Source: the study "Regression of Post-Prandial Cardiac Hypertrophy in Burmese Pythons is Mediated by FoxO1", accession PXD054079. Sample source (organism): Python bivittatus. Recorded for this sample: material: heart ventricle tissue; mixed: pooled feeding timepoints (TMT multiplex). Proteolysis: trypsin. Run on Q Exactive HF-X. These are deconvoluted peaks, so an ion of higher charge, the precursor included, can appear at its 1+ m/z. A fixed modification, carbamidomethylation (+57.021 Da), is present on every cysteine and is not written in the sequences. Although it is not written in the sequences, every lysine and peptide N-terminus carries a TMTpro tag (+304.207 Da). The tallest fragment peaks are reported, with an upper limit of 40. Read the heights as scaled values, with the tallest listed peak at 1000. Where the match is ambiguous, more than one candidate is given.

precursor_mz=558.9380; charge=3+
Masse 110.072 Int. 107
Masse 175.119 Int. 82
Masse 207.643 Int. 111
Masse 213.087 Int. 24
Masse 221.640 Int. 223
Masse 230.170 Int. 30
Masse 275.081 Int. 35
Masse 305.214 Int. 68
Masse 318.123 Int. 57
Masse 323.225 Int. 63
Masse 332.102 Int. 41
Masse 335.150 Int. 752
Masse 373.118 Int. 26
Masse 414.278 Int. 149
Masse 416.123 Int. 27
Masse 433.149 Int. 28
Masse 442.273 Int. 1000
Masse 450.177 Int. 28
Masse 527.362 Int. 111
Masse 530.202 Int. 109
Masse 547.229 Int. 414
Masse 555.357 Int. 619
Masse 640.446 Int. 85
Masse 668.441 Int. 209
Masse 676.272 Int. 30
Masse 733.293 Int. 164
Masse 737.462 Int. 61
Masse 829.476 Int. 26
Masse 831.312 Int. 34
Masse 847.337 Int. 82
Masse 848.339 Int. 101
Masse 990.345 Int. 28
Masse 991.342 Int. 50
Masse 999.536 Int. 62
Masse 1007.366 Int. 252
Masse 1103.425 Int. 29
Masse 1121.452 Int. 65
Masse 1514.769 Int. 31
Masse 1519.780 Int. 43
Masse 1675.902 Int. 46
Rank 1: HLLCNGEPDCR
Probability correct: 99%
Modifications: only the fixed ones; Formula: C62[13C]7H112N20[15N]2O22S2; Calculated monoisotopic mass: 1673.7939 Da; Bonds covered: 10 of 10; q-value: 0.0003; Stretches of unproven order: none
Matched peaks:
y1 175.119
y2 335.150
y3 450.177
y4 547.229
y5 676.272
y6 733.293
y7 847.337
y8 1007.366
b1 442.273
b1++ 221.640
b2 555.357
b3 668.441
b6 999.536
y2-NH3 318.123
y3-NH3 433.149
y4-NH3 530.202
y8-NH3 990.345
y9-NH3 1103.425
a1 414.278
a2 527.362
a3 640.446
internal-PD 213.087
internal-CN 275.081
internal-CNG 332.102
internal-PDC 373.118
H immonium 110.072
whole tag 305.214